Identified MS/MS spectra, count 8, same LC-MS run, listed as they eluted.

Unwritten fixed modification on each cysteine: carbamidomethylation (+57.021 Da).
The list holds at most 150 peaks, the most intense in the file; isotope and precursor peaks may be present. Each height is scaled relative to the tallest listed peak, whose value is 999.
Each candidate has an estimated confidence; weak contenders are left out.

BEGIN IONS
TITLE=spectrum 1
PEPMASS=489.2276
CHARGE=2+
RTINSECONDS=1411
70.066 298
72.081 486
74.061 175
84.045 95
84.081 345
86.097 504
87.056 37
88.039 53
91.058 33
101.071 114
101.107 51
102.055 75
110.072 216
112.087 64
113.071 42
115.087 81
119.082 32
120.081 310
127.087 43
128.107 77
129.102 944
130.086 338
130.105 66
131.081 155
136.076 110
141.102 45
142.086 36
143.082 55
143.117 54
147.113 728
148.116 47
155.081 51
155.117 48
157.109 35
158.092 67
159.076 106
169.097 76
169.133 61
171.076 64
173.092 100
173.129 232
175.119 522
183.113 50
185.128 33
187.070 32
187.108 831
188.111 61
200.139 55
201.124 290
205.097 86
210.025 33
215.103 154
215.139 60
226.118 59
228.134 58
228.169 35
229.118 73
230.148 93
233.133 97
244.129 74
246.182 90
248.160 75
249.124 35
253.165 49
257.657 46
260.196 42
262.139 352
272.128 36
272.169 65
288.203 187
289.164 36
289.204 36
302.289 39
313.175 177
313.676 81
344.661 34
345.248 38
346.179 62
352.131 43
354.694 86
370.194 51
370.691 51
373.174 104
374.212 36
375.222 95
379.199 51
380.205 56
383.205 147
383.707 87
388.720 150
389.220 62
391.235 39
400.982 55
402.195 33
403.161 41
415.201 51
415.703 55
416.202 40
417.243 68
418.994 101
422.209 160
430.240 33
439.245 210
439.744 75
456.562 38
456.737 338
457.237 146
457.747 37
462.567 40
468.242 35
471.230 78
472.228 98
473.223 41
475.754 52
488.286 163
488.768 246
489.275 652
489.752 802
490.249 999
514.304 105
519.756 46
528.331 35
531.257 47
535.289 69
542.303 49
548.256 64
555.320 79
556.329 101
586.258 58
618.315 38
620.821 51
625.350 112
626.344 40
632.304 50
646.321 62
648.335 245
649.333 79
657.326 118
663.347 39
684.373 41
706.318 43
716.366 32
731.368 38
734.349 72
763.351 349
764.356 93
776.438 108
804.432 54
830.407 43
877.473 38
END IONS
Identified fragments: 72.081 -> Imm-V | 74.061 -> Imm-T | 87.056 -> Imm-N | 88.039 -> a1 | 112.087 -> Imm-R-NH3 | 157.109 -> y1-H2O | 158.092 -> y1-NH3 | 175.119 -> y1 | 187.108 -> a2 | 188.111 -> a2 iso1 | 215.103 -> b2 | 244.129 -> a3 | 272.128 -> b3 | 289.164 -> y2 | 344.661 -> y6-H2O^2 | 373.174 -> y7-H2O^2 | 548.256 -> y4 | 706.318 -> y6 | 763.351 -> y7 | 764.356 -> y7 iso1
Peptide: DVGGTCVNR 95%
Formula: C37H64N14O15S; Backbone bonds with an ion: 5 of 8; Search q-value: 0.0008; Protein's organism: Ectocarpus siliculosus; Precursor neutral mass: 976.441 Da; Order taken from the database: D1-V2, G4-T5, C6-V7

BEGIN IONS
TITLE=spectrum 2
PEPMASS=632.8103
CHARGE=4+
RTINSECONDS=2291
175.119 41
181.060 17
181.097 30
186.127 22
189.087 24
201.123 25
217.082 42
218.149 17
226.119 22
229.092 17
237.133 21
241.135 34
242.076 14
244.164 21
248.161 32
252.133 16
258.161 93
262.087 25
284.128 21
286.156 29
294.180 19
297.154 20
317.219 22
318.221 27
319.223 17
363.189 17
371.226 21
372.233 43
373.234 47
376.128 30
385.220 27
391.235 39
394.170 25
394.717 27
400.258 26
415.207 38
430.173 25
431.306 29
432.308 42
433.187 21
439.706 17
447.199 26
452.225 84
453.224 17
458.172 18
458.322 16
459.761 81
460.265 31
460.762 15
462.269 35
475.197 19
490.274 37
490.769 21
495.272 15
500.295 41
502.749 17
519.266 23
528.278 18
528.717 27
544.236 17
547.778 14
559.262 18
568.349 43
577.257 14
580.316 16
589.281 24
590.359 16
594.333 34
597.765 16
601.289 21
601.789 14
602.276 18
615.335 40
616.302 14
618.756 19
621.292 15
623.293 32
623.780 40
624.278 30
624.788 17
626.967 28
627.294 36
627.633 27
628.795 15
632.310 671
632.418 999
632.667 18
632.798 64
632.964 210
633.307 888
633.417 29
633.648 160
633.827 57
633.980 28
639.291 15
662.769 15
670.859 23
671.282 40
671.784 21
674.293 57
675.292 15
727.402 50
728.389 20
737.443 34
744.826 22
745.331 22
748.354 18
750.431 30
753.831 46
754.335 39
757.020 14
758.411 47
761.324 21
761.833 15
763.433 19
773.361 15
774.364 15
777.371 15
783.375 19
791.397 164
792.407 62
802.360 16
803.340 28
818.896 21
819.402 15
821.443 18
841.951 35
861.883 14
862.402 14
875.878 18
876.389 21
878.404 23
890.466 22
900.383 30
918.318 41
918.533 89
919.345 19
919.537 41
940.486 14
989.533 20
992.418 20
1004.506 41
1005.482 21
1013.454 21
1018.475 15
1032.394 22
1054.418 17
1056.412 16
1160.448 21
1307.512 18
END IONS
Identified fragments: 258.161 -> a2 | 286.156 -> b2 | 433.187 -> b3 | 452.225 -> y4 | 459.761 -> y9^2 | 460.265 -> y9^2 iso1 | 495.272 -> y10^2 | 580.316 -> y5 | 594.333 -> y12^2 | 597.765 -> b10^2 | 671.282 -> b11^2 | 671.784 -> b11^2 iso1 | 748.354 -> y21^3 | 750.431 -> y7 | 761.324 -> b13-H2O^2 | 918.533 -> y9 | 919.537 -> y9 iso1 | 1018.475 -> b8-H2O
Peptide: WVM(ox)IEHHSSAM(ox)PTAPAGLKPAQH 90%
Formula: C111H170N32O32S2; Backbone bonds with an ion: 9 of 22; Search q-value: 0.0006; Protein's organism: Ectocarpus siliculosus; Precursor neutral mass: 2527.212 Da; Order taken from the database: W1-V2, I4-A10, P12-T13, P15-A16, G17-L18, P20-H23

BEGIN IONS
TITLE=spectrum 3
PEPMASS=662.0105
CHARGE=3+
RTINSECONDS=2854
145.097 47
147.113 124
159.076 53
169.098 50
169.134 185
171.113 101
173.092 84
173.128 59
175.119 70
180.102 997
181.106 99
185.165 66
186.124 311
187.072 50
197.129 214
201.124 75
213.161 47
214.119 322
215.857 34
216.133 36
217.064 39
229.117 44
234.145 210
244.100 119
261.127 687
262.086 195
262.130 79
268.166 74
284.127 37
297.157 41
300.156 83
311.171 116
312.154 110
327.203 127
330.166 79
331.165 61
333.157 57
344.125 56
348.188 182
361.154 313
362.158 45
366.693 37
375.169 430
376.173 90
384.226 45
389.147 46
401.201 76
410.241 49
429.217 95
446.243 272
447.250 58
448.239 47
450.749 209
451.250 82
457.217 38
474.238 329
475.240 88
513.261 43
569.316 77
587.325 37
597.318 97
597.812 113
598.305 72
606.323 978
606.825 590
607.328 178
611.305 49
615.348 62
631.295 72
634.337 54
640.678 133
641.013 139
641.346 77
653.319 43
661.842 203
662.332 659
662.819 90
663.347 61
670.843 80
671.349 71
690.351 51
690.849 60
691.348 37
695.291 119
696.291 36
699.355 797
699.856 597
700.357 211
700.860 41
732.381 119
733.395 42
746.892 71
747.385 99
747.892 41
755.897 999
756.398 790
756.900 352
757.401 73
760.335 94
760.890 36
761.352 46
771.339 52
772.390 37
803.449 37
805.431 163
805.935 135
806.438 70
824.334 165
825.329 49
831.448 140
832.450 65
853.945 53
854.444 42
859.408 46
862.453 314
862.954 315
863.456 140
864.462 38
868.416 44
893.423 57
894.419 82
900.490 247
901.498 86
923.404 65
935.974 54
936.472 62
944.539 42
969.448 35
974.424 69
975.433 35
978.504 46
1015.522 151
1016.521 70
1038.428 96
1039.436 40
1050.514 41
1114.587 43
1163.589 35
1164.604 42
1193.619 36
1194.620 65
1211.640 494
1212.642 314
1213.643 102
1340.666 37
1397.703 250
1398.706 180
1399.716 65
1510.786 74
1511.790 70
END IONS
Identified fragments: 147.113 -> y1 | 159.076 -> int. GE-CO | 171.113 -> int. IG | 185.165 -> int. VI-CO | 186.124 -> int. NV-CO | 187.072 -> int. GE | 197.129 -> b2-CH4SO | 213.161 -> int. VI | 214.119 -> int. NV | 216.133 -> y2-H2O | 234.145 -> y2 | 261.127 -> b2 | 262.086 -> int. M(ox)N | 262.130 -> b2 iso1 | 268.166 -> int. GPI | 300.156 -> int. IGE | 311.171 -> b3-CH4SO | 312.154 -> int. PVD | 327.203 -> int. NVI | 331.165 -> y3-NH3 | 348.188 -> y3 | 361.154 -> int. M(ox)NV | 362.158 -> int. M(ox)NV iso1 | 375.169 -> b3 | 376.173 -> b3 iso1 | 384.226 -> int. NVIG | 410.241 -> b4-CH4SO | 446.243 -> a4 | 447.250 -> a4 iso1 | 450.749 -> y8^2 | 451.250 -> y8^2 iso1 | 474.238 -> b4 | 475.240 -> b4 iso1 | 569.316 -> b5-H2O | 587.325 -> b5 | 597.318 -> y11-H2O^2 | 597.812 -> y11-NH3^2 | 606.323 -> y11^2 | 606.825 -> y11^2 iso1 | 607.328 -> y11^2 iso2 | 615.348 -> y6 | 640.678 -> precursor-CH4SO^3 | 641.013 -> precursor-CH4SO^3 iso1 | 641.346 -> precursor-CH4SO^3 iso2 | 670.843 -> y12^2 | 671.349 -> y12^2 iso1 | 690.351 -> y13-H2O^2 | 690.849 -> y13-NH3^2 | 691.348 -> y13-NH3^2 iso1 | 699.355 -> y13^2 | 699.856 -> y13^2 iso1 | 700.357 -> y13^2 iso2 | 700.860 -> y13^2 iso3 | 746.892 -> y14-H2O^2 | 747.385 -> y14-NH3^2 | 747.892 -> y14-NH3^2 iso1 | 755.897 -> y14^2 | 756.398 -> y14^2 iso1 | 756.900 -> y14^2 iso2 | 757.401 -> y14^2 iso3 | 805.431 -> y15^2 | 805.935 -> y15^2 iso1 | 806.438 -> b8-CH4SO | 853.945 -> y16-NH3^2 | 854.444 -> y16-NH3^2 iso1 | 862.453 -> y16^2 | 862.954 -> y16^2 iso1 | 863.456 -> y16^2 iso2 | 900.490 -> y8 | 901.498 -> y8 iso1 | 935.974 -> y17^2 | 936.472 -> y17^2 iso1 | 1015.522 -> y9 | 1016.521 -> y9 iso1 | 1114.587 -> y10 | 1193.619 -> y11-H2O | 1194.620 -> y11-NH3 | 1211.640 -> y11 | 1212.642 -> y11 iso1 | 1213.643 -> y11 iso2 | 1397.703 -> y13 | 1398.706 -> y13 iso1 | 1399.716 -> y13 iso2 | 1510.786 -> y14 | 1511.790 -> y14 iso1
Peptide: IM(ox)NVIGEPVDERGPINSK 99%
Formula: C84H142N24O29S; Backbone bonds with an ion: 14 of 17; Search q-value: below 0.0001; Protein's organism: Ectocarpus siliculosus; Precursor neutral mass: 1983.010 Da; Order taken from the database: E11-R12, G13-I15

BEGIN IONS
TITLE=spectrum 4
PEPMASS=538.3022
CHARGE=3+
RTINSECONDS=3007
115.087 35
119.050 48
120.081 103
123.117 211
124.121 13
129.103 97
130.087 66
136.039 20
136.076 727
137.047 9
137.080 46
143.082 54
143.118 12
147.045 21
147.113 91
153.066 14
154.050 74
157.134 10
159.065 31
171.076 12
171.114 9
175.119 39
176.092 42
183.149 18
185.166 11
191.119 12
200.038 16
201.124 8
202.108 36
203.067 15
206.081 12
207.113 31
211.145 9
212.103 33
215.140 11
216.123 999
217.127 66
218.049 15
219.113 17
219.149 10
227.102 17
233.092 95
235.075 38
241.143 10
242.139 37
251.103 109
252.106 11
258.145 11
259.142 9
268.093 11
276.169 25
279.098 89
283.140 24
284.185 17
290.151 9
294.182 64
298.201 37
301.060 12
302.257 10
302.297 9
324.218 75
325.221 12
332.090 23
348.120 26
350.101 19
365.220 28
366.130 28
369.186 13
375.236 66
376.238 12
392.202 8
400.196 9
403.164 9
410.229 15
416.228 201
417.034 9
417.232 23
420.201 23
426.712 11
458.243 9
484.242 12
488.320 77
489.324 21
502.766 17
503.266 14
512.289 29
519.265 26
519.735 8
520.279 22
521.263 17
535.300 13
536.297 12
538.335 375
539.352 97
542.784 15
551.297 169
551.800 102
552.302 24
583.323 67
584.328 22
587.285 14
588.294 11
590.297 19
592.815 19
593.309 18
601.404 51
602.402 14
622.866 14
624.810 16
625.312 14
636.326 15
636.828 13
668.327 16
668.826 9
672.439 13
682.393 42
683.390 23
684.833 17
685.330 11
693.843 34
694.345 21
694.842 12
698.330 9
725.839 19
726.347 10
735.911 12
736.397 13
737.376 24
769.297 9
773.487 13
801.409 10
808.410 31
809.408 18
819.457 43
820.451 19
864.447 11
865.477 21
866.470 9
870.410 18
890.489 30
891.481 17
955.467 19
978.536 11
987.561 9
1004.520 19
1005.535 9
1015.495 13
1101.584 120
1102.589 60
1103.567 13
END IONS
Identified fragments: 115.087 -> a2 | 143.082 -> b2 | 175.119 -> y1 | 259.142 -> y2-NH3 | 276.169 -> y2 | 375.236 -> y3 | 376.238 -> y3 iso1 | 488.320 -> y4 | 489.324 -> y4 iso1 | 601.404 -> y5 | 602.402 -> y5 iso1 | 622.866 -> y11^2 | 672.439 -> y6 | 735.911 -> y13^2 | 773.487 -> y7
Peptide: AAPEKEVDTALLVTR 90%
Formula: C70H121N19O24; Backbone bonds with an ion: 9 of 14; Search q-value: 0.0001; Protein's organism: Ectocarpus siliculosus; Precursor neutral mass: 1611.885 Da; Order taken from the database: P3-E4, K5-D8
Probably mixed in: YDSM(ox)PNAHVAFAFK (3+), giving 147.113 -> y1 | 279.098 -> b2 | 294.182 -> y2 | 365.220 -> y3 | 366.130 -> b3 | 512.289 -> y4 | 583.323 -> y5 | 682.393 -> y6 | 819.457 -> y7 | 890.489 -> y8 | 1101.584 -> y10

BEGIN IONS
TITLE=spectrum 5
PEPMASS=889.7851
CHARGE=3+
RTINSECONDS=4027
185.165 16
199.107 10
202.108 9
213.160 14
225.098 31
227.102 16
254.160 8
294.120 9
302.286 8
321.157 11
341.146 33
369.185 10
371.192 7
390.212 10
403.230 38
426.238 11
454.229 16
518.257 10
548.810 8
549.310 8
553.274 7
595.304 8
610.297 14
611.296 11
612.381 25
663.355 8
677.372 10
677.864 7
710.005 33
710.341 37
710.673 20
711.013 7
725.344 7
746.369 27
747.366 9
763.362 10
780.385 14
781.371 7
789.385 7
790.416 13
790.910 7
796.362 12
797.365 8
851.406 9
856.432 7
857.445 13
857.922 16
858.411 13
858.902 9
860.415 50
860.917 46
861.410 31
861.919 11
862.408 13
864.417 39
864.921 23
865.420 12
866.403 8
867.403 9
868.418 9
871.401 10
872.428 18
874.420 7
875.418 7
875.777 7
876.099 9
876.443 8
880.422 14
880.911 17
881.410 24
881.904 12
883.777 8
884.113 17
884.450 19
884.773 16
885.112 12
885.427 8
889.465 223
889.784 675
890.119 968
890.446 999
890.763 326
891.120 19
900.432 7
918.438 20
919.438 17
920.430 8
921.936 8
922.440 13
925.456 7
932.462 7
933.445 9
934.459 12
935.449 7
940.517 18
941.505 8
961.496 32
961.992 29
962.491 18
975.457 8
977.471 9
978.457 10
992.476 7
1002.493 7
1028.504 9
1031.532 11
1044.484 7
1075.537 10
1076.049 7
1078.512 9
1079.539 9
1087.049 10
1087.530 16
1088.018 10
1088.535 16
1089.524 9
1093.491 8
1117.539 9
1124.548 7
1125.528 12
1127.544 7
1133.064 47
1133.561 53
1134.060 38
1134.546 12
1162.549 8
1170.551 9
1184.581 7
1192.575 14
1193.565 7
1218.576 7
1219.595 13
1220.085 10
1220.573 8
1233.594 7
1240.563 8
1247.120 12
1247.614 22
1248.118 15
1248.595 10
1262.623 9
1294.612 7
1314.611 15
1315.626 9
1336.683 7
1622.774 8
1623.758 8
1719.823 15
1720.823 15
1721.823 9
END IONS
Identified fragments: 185.165 -> a2 | 213.160 -> b2 | 403.230 -> y3 | 454.229 -> int. PELN | 518.257 -> y4 | 548.810 -> b9^2 | 549.310 -> b9^2 iso1 | 677.372 -> b11^2 | 746.369 -> y6 | 747.366 -> y6 iso1 | 790.416 -> b13^2 | 790.910 -> b13^2 iso1 | 864.417 -> y14^2 | 864.921 -> y14^2 iso1 | 865.420 -> y14^2 iso2 | 883.777 -> precursor-H2O^3 | 884.113 -> precursor-NH3^3 | 884.450 -> precursor-NH3^3 iso1 | 889.784 -> precursor^3 | 890.119 -> precursor^3 iso1 | 890.446 -> precursor^3 iso2 | 921.936 -> y15^2 | 922.440 -> y15^2 iso1 | 940.517 -> b8 | 961.496 -> b16^2 | 961.992 -> b16^2 iso1 | 962.491 -> b16^2 iso2 | 1075.537 -> b18^2 | 1088.535 -> y9 | 1124.548 -> b19-NH3^2 | 1133.064 -> b19^2 | 1133.561 -> b19^2 iso1 | 1134.060 -> b19^2 iso2 | 1219.595 -> y20-NH3^2 | 1247.120 -> b21^2 | 1247.614 -> b21^2 iso1 | 1248.118 -> b21^2 iso2 | 1314.611 -> y11 | 1315.626 -> y11 iso1
Peptide: VIVIDREDRWAPELNDVEDVER 99%
Formula: C115H183N33O40; Backbone bonds with an ion: 10 of 21; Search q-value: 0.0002; Protein's organism: Ectocarpus siliculosus; Precursor neutral mass: 2666.333 Da; Order taken from the database: V1-I2, V3-E7, W10-A11, P12-E13, L14-D16, V17-E18, V20-E21

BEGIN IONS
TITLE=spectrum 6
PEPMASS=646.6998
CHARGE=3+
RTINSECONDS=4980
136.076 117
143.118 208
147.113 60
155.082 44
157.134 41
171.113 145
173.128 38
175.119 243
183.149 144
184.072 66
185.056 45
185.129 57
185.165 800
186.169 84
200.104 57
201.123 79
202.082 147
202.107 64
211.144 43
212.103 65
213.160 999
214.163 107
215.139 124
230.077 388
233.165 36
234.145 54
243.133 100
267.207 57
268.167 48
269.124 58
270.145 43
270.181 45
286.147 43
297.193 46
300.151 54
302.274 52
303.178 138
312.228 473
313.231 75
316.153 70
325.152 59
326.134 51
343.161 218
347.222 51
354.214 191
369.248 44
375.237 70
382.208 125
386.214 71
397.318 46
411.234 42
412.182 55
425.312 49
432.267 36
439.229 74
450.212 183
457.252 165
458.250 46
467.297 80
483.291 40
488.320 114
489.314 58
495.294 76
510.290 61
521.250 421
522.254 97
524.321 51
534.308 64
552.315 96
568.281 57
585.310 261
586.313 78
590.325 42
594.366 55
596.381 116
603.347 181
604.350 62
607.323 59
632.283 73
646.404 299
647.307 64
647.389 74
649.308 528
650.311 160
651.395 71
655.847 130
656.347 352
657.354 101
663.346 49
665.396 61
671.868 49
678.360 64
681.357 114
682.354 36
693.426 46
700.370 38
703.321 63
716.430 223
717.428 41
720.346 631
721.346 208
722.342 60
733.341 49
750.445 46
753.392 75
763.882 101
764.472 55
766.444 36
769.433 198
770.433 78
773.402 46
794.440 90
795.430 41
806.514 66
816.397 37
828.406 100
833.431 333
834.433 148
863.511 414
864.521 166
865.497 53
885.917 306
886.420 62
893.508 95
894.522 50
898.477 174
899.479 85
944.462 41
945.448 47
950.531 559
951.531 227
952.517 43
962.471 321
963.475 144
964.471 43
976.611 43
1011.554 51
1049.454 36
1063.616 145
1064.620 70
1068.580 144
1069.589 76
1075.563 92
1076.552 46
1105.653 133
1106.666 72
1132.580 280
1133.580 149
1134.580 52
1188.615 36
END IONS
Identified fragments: 143.118 -> int. IG-CO | 155.082 -> int. GP | 157.134 -> int. LA-CO | 171.113 -> int. IG | 175.119 -> y1 | 183.149 -> int. PI-CO | 185.129 -> int. LA | 185.165 -> a2 | 186.169 -> a2 iso1 | 200.104 -> int. AQ | 211.144 -> int. PI | 212.103 -> int. GGP | 213.160 -> b2 | 214.163 -> b2 iso1 | 215.139 -> int. LE-CO | 243.133 -> int. LE | 268.167 -> int. GPI | 269.124 -> int. GGGP | 270.181 -> int. VIG | 303.178 -> y2 | 312.228 -> b3 | 313.231 -> b3 iso1 | 369.248 -> int. VVIG | 386.214 -> y3-CH4SO | 397.318 -> a4 | 425.312 -> b4 | 450.212 -> y3 | 457.252 -> y4-CH4SO | 510.290 -> int. PIGLE | 521.250 -> y4 | 522.254 -> y4 iso1 | 585.310 -> y5-CH4SO | 586.313 -> y5-CH4SO iso1 | 596.381 -> b7 | 632.283 -> y5-NH3 | 649.308 -> y5 | 650.311 -> y5 iso1 | 656.347 -> y6-CH4SO | 657.354 -> y6-CH4SO iso1 | 663.346 -> y12-NH3^2 | 671.868 -> y12^2 | 693.426 -> b8 | 700.370 -> y13^2 | 703.321 -> y6-NH3 | 720.346 -> y6 | 721.346 -> y6 iso1 | 769.433 -> y7-CH4SO | 770.433 -> y7-CH4SO iso1 | 806.514 -> b9 | 816.397 -> y7-NH3 | 833.431 -> y7 | 834.433 -> y7 iso1 | 898.477 -> y8-CH4SO | 899.479 -> y8-CH4SO iso1 | 944.462 -> y8-H2O | 945.448 -> y8-NH3 | 962.471 -> y8 | 963.475 -> y8 iso1 | 964.471 -> y8 iso2 | 976.611 -> b11 | 1011.554 -> y9-CH4SO | 1068.580 -> y10-CH4SO | 1069.589 -> y10-CH4SO iso1 | 1075.563 -> y9 | 1105.653 -> b12 | 1106.666 -> b12 iso1 | 1132.580 -> y10 | 1133.580 -> y10 iso1 | 1134.580 -> y10 iso2
Peptide: LVVIGGGPIGLELAQAM(ox)QR 99%
Formula: C85H148N24O25S; Backbone bonds with an ion: 16 of 18; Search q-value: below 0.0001; Protein's organism: Ectocarpus siliculosus; Precursor neutral mass: 1937.078 Da; Order taken from the database: L1-V2
Probably mixed in: NDLSFLDLTVR (2+), giving 230.077 -> b2 | 343.161 -> b3 | 375.237 -> y3 | 488.320 -> y4 | 603.347 -> y5 | 716.430 -> y6 | 950.531 -> y8 | 1063.616 -> y9

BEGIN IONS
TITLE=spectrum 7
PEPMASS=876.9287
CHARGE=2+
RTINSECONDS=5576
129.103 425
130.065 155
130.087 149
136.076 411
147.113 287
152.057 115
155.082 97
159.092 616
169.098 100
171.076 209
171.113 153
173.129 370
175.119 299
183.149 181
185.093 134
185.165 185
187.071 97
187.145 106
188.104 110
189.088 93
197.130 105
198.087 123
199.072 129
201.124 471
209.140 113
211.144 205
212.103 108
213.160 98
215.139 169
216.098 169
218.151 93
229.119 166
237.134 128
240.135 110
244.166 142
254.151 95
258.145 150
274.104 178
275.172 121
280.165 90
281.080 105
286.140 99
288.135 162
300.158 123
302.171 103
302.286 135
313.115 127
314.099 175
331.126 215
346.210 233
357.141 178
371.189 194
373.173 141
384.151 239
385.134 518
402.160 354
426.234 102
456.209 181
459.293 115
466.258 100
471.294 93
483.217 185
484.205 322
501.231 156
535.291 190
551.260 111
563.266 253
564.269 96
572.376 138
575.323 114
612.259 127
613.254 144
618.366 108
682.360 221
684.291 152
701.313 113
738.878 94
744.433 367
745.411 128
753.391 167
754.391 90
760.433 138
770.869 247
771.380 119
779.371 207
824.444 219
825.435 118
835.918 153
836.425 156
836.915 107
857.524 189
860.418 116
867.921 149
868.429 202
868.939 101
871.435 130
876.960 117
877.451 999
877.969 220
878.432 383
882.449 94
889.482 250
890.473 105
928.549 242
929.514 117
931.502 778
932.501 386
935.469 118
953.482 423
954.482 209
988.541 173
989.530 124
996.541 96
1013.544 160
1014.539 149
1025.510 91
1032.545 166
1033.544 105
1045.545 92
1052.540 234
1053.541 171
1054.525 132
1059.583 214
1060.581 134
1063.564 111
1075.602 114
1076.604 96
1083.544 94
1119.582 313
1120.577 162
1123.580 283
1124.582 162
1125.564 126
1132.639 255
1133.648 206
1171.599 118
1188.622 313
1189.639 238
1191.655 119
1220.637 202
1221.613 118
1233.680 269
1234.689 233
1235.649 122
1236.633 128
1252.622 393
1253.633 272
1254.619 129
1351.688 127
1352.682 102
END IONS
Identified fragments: 129.103 -> y1-H2O | 130.087 -> y1-NH3 | 147.113 -> y1 | 188.104 -> a2 | 198.087 -> b2-H2O | 199.072 -> b2-NH3 | 201.124 -> y2-NH3 | 216.098 -> b2 | 218.151 -> y2 | 274.104 -> int. SDA | 286.140 -> int. DAV | 300.158 -> int. AVE | 313.115 -> b3-H2O | 314.099 -> b3-NH3 | 331.126 -> b3 | 373.173 -> int. SDAV | 384.151 -> b4-H2O | 385.134 -> b4-NH3 | 402.160 -> b4 | 471.294 -> y5-CH4SO | 483.217 -> b5-H2O | 484.205 -> b5-NH3 | 501.231 -> b5 | 535.291 -> y5 | 612.259 -> b6-H2O | 613.254 -> b6-NH3 | 618.366 -> y6-CH4SO | 682.360 -> y6 | 684.291 -> b7-NH3 | 701.313 -> b7 | 753.391 -> y7 | 754.391 -> y7 iso1 | 760.433 -> y8-CH4SO | 824.444 -> y8 | 867.921 -> precursor-H2O^2 | 868.429 -> precursor-NH3^2 | 889.482 -> y9-CH4SO | 935.469 -> y9-H2O | 953.482 -> y9 | 954.482 -> y9 iso1 | 988.541 -> y10-CH4SO | 1052.540 -> y10 | 1053.541 -> y10 iso1 | 1059.583 -> y11-CH4SO | 1060.581 -> y11-CH4SO iso1 | 1123.580 -> y11 | 1124.582 -> y11 iso1 | 1188.622 -> y12-CH4SO | 1252.622 -> y12 | 1253.633 -> y12 iso1 | 1351.688 -> y13 | 1352.682 -> y13 iso1
Peptide: QSDAVEAVEAAFGM(ox)LAK 99%
Formula: C75H121N19O27S; Backbone bonds with an ion: 13 of 16; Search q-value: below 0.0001; Protein's organism: Ectocarpus siliculosus; Precursor neutral mass: 1751.843 Da; Order taken from the database: Q1-S2, G13-L15
Probably mixed in: SLTSMTGFALGDLLAQK (2+), giving 275.172 -> y2 | 302.171 -> b3 | 346.210 -> y3 | 459.293 -> y4 | 572.376 -> y5 | 928.549 -> y9 | 1132.639 -> y11 | 1233.680 -> y12

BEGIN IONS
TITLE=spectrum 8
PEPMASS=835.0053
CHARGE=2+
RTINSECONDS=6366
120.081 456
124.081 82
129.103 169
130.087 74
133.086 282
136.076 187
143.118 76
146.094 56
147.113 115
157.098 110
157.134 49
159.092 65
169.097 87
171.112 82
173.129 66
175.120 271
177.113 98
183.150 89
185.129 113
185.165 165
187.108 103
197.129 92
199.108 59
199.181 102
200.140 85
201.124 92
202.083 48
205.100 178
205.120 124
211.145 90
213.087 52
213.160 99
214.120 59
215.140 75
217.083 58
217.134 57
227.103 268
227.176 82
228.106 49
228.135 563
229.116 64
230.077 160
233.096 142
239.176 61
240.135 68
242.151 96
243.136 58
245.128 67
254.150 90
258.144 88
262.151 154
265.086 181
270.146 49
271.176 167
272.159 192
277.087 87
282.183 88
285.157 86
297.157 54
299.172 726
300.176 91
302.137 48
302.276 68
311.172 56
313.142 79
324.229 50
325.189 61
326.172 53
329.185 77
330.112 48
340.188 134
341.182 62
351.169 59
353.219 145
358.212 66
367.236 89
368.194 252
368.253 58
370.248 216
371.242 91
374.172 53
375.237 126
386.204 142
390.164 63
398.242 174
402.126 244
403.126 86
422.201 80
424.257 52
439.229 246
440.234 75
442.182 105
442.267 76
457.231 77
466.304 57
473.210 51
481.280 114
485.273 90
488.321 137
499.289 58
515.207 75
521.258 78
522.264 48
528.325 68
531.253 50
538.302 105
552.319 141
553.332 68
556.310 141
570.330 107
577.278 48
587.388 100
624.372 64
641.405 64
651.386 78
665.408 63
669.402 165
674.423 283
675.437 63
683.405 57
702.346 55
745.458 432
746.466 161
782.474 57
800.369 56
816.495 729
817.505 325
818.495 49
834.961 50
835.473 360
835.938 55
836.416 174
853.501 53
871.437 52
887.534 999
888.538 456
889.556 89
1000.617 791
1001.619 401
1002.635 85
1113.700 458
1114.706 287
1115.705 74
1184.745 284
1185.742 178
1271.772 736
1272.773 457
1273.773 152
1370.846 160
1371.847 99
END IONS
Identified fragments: 143.118 -> int. GL-CO | 157.134 -> int. LA-CO | 169.097 -> int. VS-H2O | 171.112 -> int. GL | 173.129 -> int. LS-CO | 175.120 -> y1 | 185.129 -> int. LA | 185.165 -> int. VL-CO | 187.108 -> int. VS | 199.181 -> int. LL-CO | 200.140 -> a3 | 201.124 -> int. LS | 213.160 -> int. VL | 214.120 -> int. AAA | 227.176 -> int. LL | 228.135 -> b3 | 240.135 -> int. AVS-H2O | 242.151 -> int. GLA | 245.128 -> y2-NH3 | 258.144 -> int. AVS | 262.151 -> y2 | 271.176 -> a4 | 299.172 -> b4 | 300.176 -> b4 iso1 | 329.185 -> int. AVSA | 358.212 -> y3-NH3 | 370.248 -> a5 | 375.237 -> y3 | 398.242 -> b5 | 485.273 -> b6 | 488.321 -> y4 | 538.302 -> b7-H2O | 556.310 -> b7 | 587.388 -> y5 | 651.386 -> b8-H2O | 669.402 -> b8 | 674.423 -> y6 | 745.458 -> y7 | 746.466 -> y7 iso1 | 782.474 -> b9 | 816.495 -> y8 | 817.505 -> y8 iso1 | 887.534 -> y9 | 888.538 -> y9 iso1 | 1000.617 -> y10 | 1001.619 -> y10 iso1 | 1113.700 -> y11 | 1114.706 -> y11 iso1 | 1115.705 -> y11 iso2 | 1184.745 -> y12 | 1185.742 -> y12 iso1 | 1271.772 -> y13 | 1272.773 -> y13 iso1 | 1273.773 -> y13 iso2 | 1370.846 -> y14 | 1371.847 -> y14 iso1
Peptide: GGLAVSALLAAASVLLSR 99%
Formula: C74H133N21O22; Backbone bonds with an ion: 15 of 17; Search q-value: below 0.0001; Protein's organism: Ectocarpus siliculosus; Precursor neutral mass: 1667.996 Da; Order taken from the database: G1-L3

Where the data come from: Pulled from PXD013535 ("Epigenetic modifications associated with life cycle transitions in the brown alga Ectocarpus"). The sample is from Ectocarpus siliculosus. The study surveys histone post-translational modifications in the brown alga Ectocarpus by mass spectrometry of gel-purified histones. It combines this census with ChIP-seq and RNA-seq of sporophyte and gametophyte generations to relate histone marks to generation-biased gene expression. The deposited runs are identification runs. Proteolytic enzyme: trypsin. For these measurements the instrument was Q Exactive HF-X and fragmentation was done by HCD.